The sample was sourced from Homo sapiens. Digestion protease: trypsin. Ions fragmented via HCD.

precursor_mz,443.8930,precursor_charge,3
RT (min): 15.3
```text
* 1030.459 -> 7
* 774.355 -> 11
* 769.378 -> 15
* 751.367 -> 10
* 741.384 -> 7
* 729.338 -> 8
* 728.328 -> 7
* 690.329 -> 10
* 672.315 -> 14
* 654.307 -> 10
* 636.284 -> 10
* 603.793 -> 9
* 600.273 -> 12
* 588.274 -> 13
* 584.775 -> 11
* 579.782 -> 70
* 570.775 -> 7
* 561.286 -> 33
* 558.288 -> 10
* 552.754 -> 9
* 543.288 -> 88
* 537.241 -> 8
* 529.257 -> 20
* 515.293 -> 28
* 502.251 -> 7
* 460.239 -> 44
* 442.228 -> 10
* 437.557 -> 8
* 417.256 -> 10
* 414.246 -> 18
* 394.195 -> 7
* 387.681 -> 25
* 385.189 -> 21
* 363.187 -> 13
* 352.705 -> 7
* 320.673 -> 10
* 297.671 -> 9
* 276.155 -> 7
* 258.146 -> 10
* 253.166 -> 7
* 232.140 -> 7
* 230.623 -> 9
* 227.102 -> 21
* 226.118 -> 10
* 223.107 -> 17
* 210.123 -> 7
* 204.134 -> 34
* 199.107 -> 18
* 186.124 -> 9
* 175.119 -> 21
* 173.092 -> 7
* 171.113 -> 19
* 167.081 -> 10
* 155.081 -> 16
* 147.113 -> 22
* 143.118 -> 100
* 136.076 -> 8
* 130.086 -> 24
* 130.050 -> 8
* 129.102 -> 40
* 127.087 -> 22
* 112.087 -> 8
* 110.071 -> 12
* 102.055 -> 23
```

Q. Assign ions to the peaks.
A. 102.055 immonium E, 112.087 immonium R-NH3, 127.087 b(2)-NH3++, 129.102 y(1)-H2O, 130.086 y(1)-NH3, 147.113 y(1), 173.092 y(3)-H2O++, 230.623 y(4)++, 253.166 b(2)-NH3, 258.146 y(2)-H2O, 276.155 y(2), 320.673 b(6)++, 363.187 y(3), 394.195 y(7)++, 414.246 b(4), 442.228 y(4)-H2O, 460.239 y(4), 515.293 a(5), 543.288 b(5), 561.286 y(5), 672.315 y(6)-H2O, 690.329 y(6), 741.384 a(7), 751.367 b(7)-H2O, 769.378 b(7)

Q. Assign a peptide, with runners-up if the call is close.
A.
1. LRGSEPETPSEK [99%]

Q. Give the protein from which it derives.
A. SRC kinase signaling inhibitor 1 (SRCIN1, Q9C0H9), residues 589 to 600.

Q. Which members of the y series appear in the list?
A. y1, y2, y3, y4, y5, y6 and y7.